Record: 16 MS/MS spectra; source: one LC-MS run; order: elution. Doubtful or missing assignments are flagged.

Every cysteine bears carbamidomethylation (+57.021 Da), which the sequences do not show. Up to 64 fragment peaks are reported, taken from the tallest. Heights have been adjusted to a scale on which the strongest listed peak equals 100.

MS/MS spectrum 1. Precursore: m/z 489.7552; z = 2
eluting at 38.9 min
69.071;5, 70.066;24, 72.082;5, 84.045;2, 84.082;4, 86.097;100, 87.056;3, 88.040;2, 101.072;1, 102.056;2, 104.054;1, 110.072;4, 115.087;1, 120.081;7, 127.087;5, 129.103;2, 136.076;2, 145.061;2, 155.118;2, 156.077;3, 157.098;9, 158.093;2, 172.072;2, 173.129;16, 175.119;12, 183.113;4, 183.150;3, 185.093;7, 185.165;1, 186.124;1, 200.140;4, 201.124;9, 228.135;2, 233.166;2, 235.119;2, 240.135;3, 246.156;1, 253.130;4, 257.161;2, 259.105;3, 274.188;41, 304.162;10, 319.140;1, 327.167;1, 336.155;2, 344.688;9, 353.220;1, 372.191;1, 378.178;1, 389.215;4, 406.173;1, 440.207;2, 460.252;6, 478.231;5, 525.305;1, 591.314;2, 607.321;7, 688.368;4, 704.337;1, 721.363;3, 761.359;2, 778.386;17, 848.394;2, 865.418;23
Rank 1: ISGNFADVR
How sure: near certain
Chemical formula: C42H67N13O14
Bond coverage: 8 of 8
From protein: O-phosphoserine--tRNA(Cys) ligase (sepS, Q6LZE1)
Protein positions: 328-336
Organism: Methanococcus maripaludis
Peaks accounted for:
72.082 → imm V
86.097 → imm L/I
87.056 → imm N
88.040 → imm D
120.081 → imm F
145.061 → internal SG
158.093 → y1-NH3
172.072 → internal GN
173.129 → a2
175.119 → y1
183.113 → b2-H2O
201.124 → b2
240.135 → b3-H2O
257.161 → y2-NH3
259.105 → internal SGN
274.188 → y2
304.162 → y5++
319.140 → internal GNF
372.191 → b4
389.215 → y3
406.173 → internal SGNF
460.252 → y4
607.321 → y5
704.337 → y6-NH3
721.363 → y6
761.359 → y7-NH3
778.386 → y7
848.394 → y8-NH3
865.418 → y8

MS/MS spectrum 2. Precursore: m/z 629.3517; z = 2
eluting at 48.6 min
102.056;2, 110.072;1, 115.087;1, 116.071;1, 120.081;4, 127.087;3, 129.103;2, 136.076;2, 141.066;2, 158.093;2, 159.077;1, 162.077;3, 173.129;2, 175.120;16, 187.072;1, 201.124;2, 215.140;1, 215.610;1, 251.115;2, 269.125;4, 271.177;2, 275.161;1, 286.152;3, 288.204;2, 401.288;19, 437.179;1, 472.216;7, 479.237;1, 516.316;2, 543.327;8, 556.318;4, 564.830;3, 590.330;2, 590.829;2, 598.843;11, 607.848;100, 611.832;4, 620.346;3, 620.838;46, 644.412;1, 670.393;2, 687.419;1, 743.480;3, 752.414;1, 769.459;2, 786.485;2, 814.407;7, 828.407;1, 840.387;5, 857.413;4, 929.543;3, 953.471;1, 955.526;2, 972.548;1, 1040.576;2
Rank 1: ERADVK[Carbamyl]DILR
How sure: very likely
Chemical formula: C52H92N18O18
Bond coverage: 8 of 9
From protein: Transcription termination factor FttA (fttA, Q6LZD5)
Protein positions: 153-162
Organism: Methanococcus maripaludis
Peaks accounted for:
102.056 → a1
158.093 → y1-NH3
159.077 → internal AD-CO
175.120 → y1
187.072 → internal AD
269.125 → b2-NH3
271.177 → y2-NH3
286.152 → b2
288.204 → y2
401.288 → y3
472.216 → b4
516.316 → y4
556.318 → y9-NH3++
564.830 → y9++
620.346 → precursor-H2O++
620.838 → precursor-NH3++
670.393 → y5-NH3
687.419 → y5
769.459 → y6-NH3
786.485 → y6
840.387 → b7-NH3
857.413 → b7
953.471 → b8-NH3
955.526 → y8-NH3
972.548 → y8

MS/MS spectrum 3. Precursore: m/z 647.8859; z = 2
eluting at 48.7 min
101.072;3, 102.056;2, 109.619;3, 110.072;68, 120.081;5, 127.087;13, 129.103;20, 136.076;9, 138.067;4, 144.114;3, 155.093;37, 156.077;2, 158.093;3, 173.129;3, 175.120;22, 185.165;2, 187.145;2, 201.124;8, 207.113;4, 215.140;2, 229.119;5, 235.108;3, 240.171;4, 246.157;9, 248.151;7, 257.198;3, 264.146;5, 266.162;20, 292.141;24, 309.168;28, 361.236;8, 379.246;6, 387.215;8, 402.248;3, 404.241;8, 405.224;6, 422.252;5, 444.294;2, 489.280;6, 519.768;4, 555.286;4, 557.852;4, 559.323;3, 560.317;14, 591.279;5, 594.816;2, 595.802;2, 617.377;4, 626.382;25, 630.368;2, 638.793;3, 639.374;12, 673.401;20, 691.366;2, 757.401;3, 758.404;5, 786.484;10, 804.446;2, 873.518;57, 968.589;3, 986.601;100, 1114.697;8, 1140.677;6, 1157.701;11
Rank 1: HK[Carbamyl]ISIIASGGIR
How sure: very likely
Chemical formula: C56H99N19O16
Bond coverage: 9 of 11
Peaks accounted for:
110.072 → imm H
158.093 → y1-NH3
173.129 → internal IS-CO
175.120 → y1
201.124 → internal IS
292.141 → b2-NH3
309.168 → b2
402.248 → y4
404.241 → b3-H2O
405.224 → b3-NH3
422.252 → b3
489.280 → y5
560.317 → y6
639.374 → precursor-NH3++
673.401 → y7
786.484 → y8
873.518 → y9
968.589 → y10-H2O
986.601 → y10
1140.677 → y11-NH3
1157.701 → y11

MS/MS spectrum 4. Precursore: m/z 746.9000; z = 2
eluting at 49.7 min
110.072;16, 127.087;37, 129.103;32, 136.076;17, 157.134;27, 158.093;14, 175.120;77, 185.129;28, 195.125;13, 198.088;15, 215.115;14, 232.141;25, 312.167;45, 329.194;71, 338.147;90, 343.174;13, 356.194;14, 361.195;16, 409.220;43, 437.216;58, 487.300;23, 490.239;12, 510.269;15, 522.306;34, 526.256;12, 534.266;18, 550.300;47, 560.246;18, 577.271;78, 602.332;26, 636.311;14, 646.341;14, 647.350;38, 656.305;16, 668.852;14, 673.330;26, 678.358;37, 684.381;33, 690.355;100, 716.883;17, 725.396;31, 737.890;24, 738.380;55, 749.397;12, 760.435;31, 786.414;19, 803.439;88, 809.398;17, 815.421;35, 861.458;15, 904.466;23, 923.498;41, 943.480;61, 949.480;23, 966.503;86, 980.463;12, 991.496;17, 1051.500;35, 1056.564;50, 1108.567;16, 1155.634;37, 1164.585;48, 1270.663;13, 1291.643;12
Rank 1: no peptide assigned

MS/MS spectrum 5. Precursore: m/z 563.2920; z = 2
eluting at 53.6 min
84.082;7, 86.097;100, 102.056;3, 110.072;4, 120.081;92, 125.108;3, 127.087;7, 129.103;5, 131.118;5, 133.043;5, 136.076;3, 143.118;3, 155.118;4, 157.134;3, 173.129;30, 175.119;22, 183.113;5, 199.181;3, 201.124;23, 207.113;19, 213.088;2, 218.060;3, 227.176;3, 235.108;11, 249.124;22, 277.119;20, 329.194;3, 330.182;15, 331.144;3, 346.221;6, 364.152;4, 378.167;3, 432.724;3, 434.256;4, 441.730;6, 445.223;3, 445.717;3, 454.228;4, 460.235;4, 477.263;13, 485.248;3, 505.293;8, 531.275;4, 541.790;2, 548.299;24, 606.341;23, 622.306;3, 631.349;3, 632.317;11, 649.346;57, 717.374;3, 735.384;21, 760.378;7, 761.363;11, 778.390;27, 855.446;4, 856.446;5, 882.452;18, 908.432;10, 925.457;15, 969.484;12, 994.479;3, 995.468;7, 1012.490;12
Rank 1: LSFETAMK[Carbamyl]R
How sure: very likely
Chemical formula: C48H80N14O15S
Bond coverage: 8 of 8
From protein: Aspartate carbamoyltransferase catalytic subunit (pyrB, Q6LWQ0)
Protein positions: 56-64
Organism: Methanococcus maripaludis
Peaks accounted for:
86.097 → imm L/I
102.056 → imm E
120.081 → imm F
173.129 → a2
175.119 → y1
183.113 → b2-H2O
201.124 → b2
207.113 → internal SF-CO
235.108 → internal SF
249.124 → internal FE-CO
277.119 → internal FE
329.194 → y2-NH3
330.182 → b3-H2O
346.221 → y2
364.152 → internal SFE
378.167 → internal FET
454.228 → y7-H2O++
460.235 → y3-NH3
477.263 → y3
531.275 → y4-NH3
548.299 → y4
632.317 → y5-NH3
649.346 → y5
760.378 → y6-H2O
761.363 → y6-NH3
778.390 → y6
908.432 → y7-NH3
925.457 → y7
994.479 → y8-H2O
995.468 → y8-NH3
1012.490 → y8

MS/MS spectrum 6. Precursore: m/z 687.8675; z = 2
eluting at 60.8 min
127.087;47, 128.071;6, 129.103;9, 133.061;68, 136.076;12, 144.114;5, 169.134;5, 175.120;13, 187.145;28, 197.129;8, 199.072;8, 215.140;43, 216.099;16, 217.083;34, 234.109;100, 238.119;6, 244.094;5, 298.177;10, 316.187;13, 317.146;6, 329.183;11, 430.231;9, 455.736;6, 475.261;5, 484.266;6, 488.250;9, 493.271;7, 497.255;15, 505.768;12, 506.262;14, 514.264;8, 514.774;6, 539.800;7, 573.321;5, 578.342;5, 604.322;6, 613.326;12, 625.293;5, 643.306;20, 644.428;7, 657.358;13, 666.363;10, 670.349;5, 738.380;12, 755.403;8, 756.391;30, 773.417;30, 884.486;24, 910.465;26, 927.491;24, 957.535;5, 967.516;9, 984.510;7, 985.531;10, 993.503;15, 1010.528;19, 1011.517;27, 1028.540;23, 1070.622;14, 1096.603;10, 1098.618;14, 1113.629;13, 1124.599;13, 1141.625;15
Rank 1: ELRDELK[Carbamyl]TLTN
How sure: very likely
Chemical formula: C57H99N17O22
Bond coverage: 7 of 10
From protein: GTP cyclohydrolase MptA (mptA, Q6M183)
Protein positions: 305-315
Organism: Methanococcus maripaludis
Peaks accounted for:
133.061 → y1
215.140 → a2
216.099 → y2-H2O
217.083 → y2-NH3
234.109 → y2
298.177 → internal TLT-H2O
316.187 → internal TLT
329.183 → y3-H2O
430.231 → y4-H2O
455.736 → b7-NH3++
505.768 → b8-H2O++
506.262 → b8-NH3++
514.264 → b4
514.774 → b8++
613.326 → b10-NH3++
625.293 → b5-H2O
643.306 → b5
738.380 → b6-H2O
756.391 → b6
910.465 → b7-NH3
927.491 → b7
1010.528 → b8-H2O
1011.517 → b8-NH3
1028.540 → b8
1113.629 → a9
1124.599 → b9-NH3
1141.625 → b9

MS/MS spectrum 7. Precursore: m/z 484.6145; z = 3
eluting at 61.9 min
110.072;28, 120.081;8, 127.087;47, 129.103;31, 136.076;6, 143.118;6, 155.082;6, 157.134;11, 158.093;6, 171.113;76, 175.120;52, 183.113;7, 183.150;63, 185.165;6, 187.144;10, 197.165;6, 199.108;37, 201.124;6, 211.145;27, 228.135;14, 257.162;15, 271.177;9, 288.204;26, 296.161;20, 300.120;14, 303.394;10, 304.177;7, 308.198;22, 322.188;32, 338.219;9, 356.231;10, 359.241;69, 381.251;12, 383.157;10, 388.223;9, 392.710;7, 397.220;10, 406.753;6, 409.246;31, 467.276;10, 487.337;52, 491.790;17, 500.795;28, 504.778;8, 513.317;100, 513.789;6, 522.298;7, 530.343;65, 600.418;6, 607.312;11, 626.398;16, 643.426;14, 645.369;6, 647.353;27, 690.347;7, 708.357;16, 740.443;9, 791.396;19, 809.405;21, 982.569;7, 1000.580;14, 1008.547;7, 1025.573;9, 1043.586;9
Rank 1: TPPIPSDTIK[Carbamyl]AIR
How sure: very likely
Chemical formula: C64H110N18O20
Bond coverage: 9 of 12
From protein: Transcription termination factor FttA (fttA, Q6LZD5)
Protein positions: 135-147
Organism: Methanococcus maripaludis
Peaks accounted for:
158.093 → y1-NH3
171.113 → a2
175.120 → y1
183.150 → internal PI-CO
199.108 → b2
211.145 → internal PI
257.162 → y4-NH3++
271.177 → y2-NH3
288.204 → y2
296.161 → b3
300.120 → internal PSD
308.198 → internal PPI
356.231 → internal IK[Carbamyl]A
359.241 → y3
381.251 → a4
409.246 → b4
513.317 → y4-NH3
513.789 → y9-NH3++
522.298 → y9++
530.343 → y4
607.312 → internal PPIPSD
626.398 → y5-NH3
643.426 → y5
690.347 → b7-H2O
708.357 → b7
791.396 → b8-H2O
809.405 → b8
1025.573 → y9-H2O
1043.586 → y9

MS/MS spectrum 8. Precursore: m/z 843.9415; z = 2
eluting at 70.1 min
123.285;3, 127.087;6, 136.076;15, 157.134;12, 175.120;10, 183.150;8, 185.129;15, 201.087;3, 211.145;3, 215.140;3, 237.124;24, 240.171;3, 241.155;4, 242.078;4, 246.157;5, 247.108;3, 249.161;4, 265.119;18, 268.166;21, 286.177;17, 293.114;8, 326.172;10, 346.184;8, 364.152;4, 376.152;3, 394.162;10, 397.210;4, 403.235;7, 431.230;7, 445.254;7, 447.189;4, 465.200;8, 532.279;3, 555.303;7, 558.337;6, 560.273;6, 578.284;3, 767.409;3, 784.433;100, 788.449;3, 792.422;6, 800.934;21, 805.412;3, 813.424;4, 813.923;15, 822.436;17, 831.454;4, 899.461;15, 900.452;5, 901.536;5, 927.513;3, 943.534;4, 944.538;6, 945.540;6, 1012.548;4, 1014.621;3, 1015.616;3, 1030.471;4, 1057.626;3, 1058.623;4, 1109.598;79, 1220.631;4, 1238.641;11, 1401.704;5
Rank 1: ALTYEPIDPEIVGNR
How sure: near certain
Chemical formula: C75H119N19O25
Bond coverage: 11 of 14
Peaks accounted for:
136.076 → imm Y
157.134 → a2
175.120 → y1
183.150 → internal PI-CO
185.129 → b2
211.145 → internal PI
215.140 → internal LT
237.124 → internal TY-CO
247.108 → internal TY-H2O
265.119 → internal TY
268.166 → b3-H2O
286.177 → b3
293.114 → internal YE
326.172 → internal PID
346.184 → y3
376.152 → internal TYE-H2O
394.162 → internal TYE
431.230 → b4-H2O
445.254 → y4
555.303 → y10++
558.337 → y5
560.273 → b5-H2O
578.284 → b5
767.409 → y7-NH3
784.433 → y7
899.461 → y8
1012.548 → y9
1109.598 → y10
1220.631 → y11-H2O
1238.641 → y11
1401.704 → y12

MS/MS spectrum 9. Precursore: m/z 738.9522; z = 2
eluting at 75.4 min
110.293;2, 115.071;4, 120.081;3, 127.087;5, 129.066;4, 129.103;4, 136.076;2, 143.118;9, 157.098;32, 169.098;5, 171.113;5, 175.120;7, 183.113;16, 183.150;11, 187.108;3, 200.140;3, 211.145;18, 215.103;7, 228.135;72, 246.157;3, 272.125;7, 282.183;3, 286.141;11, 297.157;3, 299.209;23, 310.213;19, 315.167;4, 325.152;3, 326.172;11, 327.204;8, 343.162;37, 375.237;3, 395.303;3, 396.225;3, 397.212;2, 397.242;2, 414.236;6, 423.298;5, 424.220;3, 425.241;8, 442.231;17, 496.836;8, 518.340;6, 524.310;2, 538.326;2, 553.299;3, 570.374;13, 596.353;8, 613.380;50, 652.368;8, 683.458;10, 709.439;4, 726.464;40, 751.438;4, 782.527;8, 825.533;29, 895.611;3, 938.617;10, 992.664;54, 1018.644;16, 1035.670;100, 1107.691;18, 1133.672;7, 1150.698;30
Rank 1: VGAVDPLVIPK[Carbamyl]VAR
How sure: very likely
Chemical formula: C67H117N19O18
Bond coverage: 10 of 13
From protein: (5-formylfuran-3-yl)methyl phosphate synthase (mfnB, Q6LZC1)
Protein positions: 128-141
Organism: Methanococcus maripaludis
Peaks accounted for:
129.066 → internal GA
129.103 → a2
143.118 → internal AV-CO
157.098 → b2
171.113 → internal AV
175.120 → y1
183.150 → internal PL-CO
187.108 → internal VD-CO
200.140 → a3
211.145 → internal PL
215.103 → internal VD
228.135 → b3
246.157 → y2
286.141 → internal AVD
299.209 → a4
310.213 → internal PLV
326.172 → internal DPL
327.204 → b4
343.162 → internal GAVD
414.236 → a5
423.298 → internal PLVI
424.220 → b5-H2O
425.241 → internal VDPL
442.231 → b5
518.340 → y9++
596.353 → y5-NH3
613.380 → y5
652.368 → b7
709.439 → y6-NH3
726.464 → y6
751.438 → b8
825.533 → y7
938.617 → y8
1018.644 → y9-NH3
1035.670 → y9
1133.672 → y10-NH3
1150.698 → y10

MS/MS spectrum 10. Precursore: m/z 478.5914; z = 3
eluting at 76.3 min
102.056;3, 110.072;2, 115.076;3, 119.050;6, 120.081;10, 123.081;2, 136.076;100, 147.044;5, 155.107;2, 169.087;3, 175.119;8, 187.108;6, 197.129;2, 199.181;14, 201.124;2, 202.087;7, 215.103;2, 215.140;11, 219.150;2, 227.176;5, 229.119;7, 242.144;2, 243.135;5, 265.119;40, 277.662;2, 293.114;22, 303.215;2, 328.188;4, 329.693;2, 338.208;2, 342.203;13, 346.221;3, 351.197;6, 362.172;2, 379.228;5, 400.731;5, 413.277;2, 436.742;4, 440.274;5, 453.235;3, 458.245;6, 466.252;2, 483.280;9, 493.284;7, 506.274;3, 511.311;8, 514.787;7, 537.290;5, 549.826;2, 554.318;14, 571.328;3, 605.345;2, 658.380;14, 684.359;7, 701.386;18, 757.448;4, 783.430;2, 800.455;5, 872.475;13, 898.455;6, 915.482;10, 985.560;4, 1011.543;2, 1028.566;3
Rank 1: YEILDVFAHK[Carbamyl]R
How sure: very likely
Chemical formula: C66H100N18O18
Bond coverage: 9 of 10
From protein: Fructose-1,6-bisphosphate aldolase/phosphatase (fbp, A0A2L1C9W3)
Protein positions: 168-178
Organism: Methanococcus maripaludis
Peaks accounted for:
102.056 → imm E
110.072 → imm H
120.081 → imm F
136.076 → imm Y
175.119 → y1
187.108 → internal DV-CO
199.181 → internal IL-CO
201.124 → internal LD-CO
215.103 → internal DV
215.140 → internal EI-CO
227.176 → internal IL
229.119 → internal LD
242.144 → y3++
243.135 → internal EI
265.119 → a2
277.662 → y4++
293.114 → b2
328.188 → internal LDV
342.203 → internal ILD
346.221 → y2
351.197 → y5++
362.172 → internal DVF
400.731 → y6++
458.245 → y7++
466.252 → y3-NH3
483.280 → y3
506.274 → y8-NH3++
514.787 → y8++
537.290 → y4-NH3
554.318 → y4
571.328 → y9++
684.359 → y5-NH3
701.386 → y5
783.430 → y6-NH3
800.455 → y6
898.455 → y7-NH3
915.482 → y7
1011.543 → y8-NH3
1028.566 → y8

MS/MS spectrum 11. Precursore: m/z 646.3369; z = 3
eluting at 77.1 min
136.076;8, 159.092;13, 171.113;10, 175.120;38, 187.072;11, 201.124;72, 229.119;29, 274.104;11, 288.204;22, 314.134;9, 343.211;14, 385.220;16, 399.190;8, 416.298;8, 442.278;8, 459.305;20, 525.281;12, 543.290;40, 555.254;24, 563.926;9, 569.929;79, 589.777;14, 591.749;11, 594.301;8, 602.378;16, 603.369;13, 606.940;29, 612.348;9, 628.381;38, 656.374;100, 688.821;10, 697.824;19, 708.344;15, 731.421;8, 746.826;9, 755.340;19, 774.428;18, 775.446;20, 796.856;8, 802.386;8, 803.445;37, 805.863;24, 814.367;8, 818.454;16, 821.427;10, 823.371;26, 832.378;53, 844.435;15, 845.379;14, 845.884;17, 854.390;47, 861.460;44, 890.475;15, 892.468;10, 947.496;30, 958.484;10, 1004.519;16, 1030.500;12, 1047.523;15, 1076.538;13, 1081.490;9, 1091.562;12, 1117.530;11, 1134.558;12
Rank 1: RIDGTIFSGESEWK[Carbamyl]LR
How sure: very likely
Chemical formula: C85H133N25O27
Bond coverage: 12 of 15
Peaks accounted for:
159.092 → imm W
175.120 → y1
274.104 → internal DGT
288.204 → y2
385.220 → b3
442.278 → y3-NH3
459.305 → y3
525.281 → b5-H2O
543.290 → b5
594.301 → y15+++
628.381 → a6
656.374 → b6
774.428 → y5
775.446 → a7
803.445 → b7
844.435 → y6-NH3
861.460 → y6
890.475 → b8
947.496 → b9
1030.500 → y8-NH3
1047.523 → y8
1076.538 → b10
1117.530 → y9-NH3
1134.558 → y9

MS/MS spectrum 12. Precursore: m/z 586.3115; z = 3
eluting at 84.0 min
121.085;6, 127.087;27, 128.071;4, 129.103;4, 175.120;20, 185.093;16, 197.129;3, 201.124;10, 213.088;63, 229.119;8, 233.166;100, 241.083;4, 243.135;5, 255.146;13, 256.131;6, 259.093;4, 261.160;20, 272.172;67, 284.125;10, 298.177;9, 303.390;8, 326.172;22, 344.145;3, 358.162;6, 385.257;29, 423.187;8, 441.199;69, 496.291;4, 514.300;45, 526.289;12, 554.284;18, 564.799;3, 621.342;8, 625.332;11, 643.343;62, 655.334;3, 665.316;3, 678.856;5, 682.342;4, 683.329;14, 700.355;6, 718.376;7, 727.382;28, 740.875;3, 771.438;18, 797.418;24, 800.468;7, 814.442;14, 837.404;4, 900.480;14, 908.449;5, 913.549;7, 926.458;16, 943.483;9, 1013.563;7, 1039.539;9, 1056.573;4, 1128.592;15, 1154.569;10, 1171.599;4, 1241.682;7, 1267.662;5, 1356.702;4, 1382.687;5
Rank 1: unidentified

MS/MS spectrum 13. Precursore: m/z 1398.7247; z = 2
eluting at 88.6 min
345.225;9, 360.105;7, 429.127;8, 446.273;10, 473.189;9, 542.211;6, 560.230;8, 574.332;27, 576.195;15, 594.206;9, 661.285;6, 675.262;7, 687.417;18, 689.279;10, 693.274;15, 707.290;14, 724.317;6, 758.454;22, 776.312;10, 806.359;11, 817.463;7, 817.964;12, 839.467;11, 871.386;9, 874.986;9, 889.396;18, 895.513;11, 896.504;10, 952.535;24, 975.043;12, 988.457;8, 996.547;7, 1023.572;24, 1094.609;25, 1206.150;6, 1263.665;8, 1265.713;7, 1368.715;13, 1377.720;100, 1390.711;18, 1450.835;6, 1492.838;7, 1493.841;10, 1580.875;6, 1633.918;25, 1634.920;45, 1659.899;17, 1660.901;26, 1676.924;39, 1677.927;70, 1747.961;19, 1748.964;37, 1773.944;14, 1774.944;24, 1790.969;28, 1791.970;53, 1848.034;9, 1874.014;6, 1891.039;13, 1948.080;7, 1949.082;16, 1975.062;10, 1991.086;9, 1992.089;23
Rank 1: IDDESFVTVNPSGGLK[Carbamyl]AAGHALGATGIR
How sure: very likely
Chemical formula: C120H194N36O41
Bond coverage: 16 of 27
Peaks accounted for:
345.225 → y3
360.105 → internal DDE
446.273 → y4
473.189 → b4
542.211 → b5-H2O
574.332 → y6
687.417 → y7
689.279 → b6-H2O
707.290 → b6
758.454 → y8
806.359 → b7
889.396 → b8-H2O
895.513 → y9
952.535 → y10
988.457 → b9-H2O
1023.572 → y11
1094.609 → y12
1265.713 → y13
1492.838 → y16
1493.841 → y16 isotope
1659.899 → y18-NH3
1660.901 → y18-NH3 isotope
1676.924 → y18
1677.927 → y18 isotope
1773.944 → y19-NH3
1774.944 → y19-NH3 isotope
1790.969 → y19
1791.970 → y19 isotope
1991.086 → y21

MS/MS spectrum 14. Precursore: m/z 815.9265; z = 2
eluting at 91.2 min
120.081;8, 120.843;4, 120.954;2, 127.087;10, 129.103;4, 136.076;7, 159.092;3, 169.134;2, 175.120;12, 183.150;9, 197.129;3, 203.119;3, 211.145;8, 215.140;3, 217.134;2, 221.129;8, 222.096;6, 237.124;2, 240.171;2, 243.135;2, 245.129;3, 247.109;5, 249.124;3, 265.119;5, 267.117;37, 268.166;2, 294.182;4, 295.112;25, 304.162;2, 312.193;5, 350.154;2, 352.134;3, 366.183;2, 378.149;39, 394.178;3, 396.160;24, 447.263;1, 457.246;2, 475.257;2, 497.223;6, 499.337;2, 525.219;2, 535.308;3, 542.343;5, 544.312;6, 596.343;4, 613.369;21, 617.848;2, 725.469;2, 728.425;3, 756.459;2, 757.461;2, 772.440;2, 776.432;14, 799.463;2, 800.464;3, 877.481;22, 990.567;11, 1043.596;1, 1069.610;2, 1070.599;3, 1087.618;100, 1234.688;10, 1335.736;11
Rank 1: MYTFPLTYPVIER isolated at M+1
How sure: near certain
Chemical formula: C78H116N16O20S
Bond coverage: 9 of 12
Peaks accounted for:
120.081 → imm F
136.076 → imm Y
169.134 → internal PV-CO
175.120 → y1
183.150 → internal PL-CO
197.129 → internal PV
211.145 → internal PL
215.140 → internal LT
217.134 → internal FP-CO
221.129 → internal TF-CO
237.124 → internal YT-CO
243.135 → internal IE
245.129 → internal FP
247.109 → internal YT-H2O
249.124 → internal TF
265.119 → internal YT
267.117 → a2
294.182 → internal PLT-H2O
295.112 → b2
304.162 → y2
312.193 → internal PLT
378.149 → b3-H2O
396.160 → b3
475.257 → internal PLTY
525.219 → b4-H2O
535.308 → y9-H2O++
544.312 → y9++
596.343 → y5-NH3
613.369 → y5
617.848 → y10++
776.432 → y6
877.481 → y7
990.567 → y8
1069.610 → y9-H2O
1070.599 → y9-NH3
1087.618 → y9
1234.688 → y10
1335.736 → y11

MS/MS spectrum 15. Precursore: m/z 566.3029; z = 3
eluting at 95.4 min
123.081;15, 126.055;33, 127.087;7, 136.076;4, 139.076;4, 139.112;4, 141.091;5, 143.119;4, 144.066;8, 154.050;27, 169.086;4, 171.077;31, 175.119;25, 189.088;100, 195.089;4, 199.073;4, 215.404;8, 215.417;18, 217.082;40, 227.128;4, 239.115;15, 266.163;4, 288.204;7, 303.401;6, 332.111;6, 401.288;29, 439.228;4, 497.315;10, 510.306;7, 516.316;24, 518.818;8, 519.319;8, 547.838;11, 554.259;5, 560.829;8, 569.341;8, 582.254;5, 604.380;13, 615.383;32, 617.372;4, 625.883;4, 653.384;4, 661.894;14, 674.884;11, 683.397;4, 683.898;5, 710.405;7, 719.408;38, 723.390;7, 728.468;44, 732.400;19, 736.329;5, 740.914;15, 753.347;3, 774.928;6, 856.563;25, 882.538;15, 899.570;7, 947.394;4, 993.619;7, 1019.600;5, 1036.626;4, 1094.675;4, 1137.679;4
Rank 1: SEDDLTHK[Carbamyl]LVDIIR
How sure: very likely
Chemical formula: C72H121N21O26
Bond coverage: 12 of 13
Peaks accounted for:
175.119 → y1
189.088 → a2
199.073 → b2-H2O
217.082 → b2
239.115 → internal TH
288.204 → y2
332.111 → b3
401.288 → y3
510.306 → y8-NH3++
516.316 → y4
518.818 → y8++
519.319 → y8++ isotope
560.829 → y9-NH3++
569.341 → y9++
615.383 → y5
617.372 → y10-NH3++
625.883 → y10++
674.884 → y11-NH3++
683.397 → y11++
683.898 → y11++ isotope
728.468 → y6
732.400 → y12-NH3++
740.914 → y12++
882.538 → y7-NH3
899.570 → y7
1019.600 → y8-NH3
1036.626 → y8
1137.679 → y9

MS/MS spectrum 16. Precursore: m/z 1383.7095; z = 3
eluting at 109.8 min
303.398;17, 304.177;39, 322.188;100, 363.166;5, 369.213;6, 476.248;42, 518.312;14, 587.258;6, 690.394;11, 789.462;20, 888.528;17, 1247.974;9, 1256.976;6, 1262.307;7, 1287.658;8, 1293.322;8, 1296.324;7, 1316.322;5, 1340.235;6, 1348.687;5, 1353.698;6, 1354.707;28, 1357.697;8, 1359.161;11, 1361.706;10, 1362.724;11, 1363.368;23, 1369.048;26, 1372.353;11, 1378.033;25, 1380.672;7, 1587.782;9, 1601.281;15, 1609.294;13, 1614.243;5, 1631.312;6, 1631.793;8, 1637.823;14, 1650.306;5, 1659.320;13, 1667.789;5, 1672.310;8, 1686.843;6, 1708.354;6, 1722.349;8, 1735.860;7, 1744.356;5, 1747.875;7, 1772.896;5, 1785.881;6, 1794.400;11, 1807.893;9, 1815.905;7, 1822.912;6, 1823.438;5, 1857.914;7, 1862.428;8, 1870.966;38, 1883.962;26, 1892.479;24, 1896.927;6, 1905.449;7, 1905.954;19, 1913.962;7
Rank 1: no peptide assigned

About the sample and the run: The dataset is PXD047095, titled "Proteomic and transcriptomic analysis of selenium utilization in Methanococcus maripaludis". In terms of species, the sample is from Methanococcus maripaludis. enzyme=trypsin. The instrument in this experiment was Q Exactive; ions were fragmented by HCD.